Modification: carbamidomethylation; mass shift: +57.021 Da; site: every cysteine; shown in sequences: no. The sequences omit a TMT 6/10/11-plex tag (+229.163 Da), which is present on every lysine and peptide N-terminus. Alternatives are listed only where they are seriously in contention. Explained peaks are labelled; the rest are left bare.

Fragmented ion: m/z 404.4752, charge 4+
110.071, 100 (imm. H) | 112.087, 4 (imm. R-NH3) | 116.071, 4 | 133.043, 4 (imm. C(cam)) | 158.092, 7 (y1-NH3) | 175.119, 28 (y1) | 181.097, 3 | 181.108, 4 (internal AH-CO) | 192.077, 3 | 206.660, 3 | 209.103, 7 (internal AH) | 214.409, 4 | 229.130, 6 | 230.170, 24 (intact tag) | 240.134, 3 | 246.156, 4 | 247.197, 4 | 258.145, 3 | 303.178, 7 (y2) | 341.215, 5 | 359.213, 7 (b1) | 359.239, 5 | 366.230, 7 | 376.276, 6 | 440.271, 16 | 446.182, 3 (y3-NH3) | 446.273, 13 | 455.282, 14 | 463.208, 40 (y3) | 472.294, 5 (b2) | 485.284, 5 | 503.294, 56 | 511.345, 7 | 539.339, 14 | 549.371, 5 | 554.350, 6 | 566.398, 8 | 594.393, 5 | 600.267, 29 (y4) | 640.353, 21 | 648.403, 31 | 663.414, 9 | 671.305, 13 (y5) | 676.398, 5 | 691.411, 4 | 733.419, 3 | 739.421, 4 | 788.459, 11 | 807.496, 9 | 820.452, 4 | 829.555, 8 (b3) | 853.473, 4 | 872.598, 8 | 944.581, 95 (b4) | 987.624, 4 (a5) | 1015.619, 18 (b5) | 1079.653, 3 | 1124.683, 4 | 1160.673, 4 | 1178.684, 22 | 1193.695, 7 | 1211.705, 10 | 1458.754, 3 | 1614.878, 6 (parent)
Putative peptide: ELKDAHCQR
Reliability: 0.99
Modifications: only the fixed ones
Chemical formula: C62[13C]8H117N19[15N]2O20S
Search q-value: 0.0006
Organism: Homo sapiens
Neutral mass: 1613.872 Da
Order not fixed by the main ion series: none

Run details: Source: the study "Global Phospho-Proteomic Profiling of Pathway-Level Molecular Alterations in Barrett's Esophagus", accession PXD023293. The sample analysed here came from Homo sapiens. Experimental condition: material: esophageal biopsy; multiplexed: Barrett's esophagus, paired adjacent normal and non-Barrett's control biopsies. The proteins were cleaved with trypsin. Tandem mass spectra were obtained on Q Exactive HF-X. Multiply charged fragments may be listed at their singly charged m/z, since the data were charge-deconvoluted.